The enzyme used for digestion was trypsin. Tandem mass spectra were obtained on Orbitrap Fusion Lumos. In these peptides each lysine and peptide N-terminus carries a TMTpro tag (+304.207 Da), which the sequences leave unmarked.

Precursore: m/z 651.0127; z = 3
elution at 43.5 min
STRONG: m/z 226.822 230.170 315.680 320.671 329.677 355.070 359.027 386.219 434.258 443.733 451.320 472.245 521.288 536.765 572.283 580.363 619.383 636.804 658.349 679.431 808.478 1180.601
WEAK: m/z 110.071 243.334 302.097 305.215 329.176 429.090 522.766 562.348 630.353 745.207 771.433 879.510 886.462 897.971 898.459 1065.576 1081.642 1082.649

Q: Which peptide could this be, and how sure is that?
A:
1. ESHLN[Deamidated]GEAEVEK (99%)

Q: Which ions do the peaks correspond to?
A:
451.320  y1
580.363  y2
679.431  y3
808.478  y4
879.510  y5
1065.576  y7
1180.601  y8
434.258  b1
521.288  b2
658.349  b3
329.677  b3^2
771.433  b4
386.219  b4^2
886.462  b5
443.733  b5^2
472.245  b6^2
536.765  b7^2
572.283  b8^2
636.804  b9^2
562.348  y2-18
320.671  b3-18^2
630.353  a3
302.097  N[Deamidated]GE internal
110.071  Imm-H
305.215  whole tag

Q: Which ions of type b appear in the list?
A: b1, b2, b3, b4, b5, b6, b7, b8 and b9.

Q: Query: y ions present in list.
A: y1, y2, y3, y4, y5, y7 and y8.

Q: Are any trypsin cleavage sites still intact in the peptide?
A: Missed sites: 0.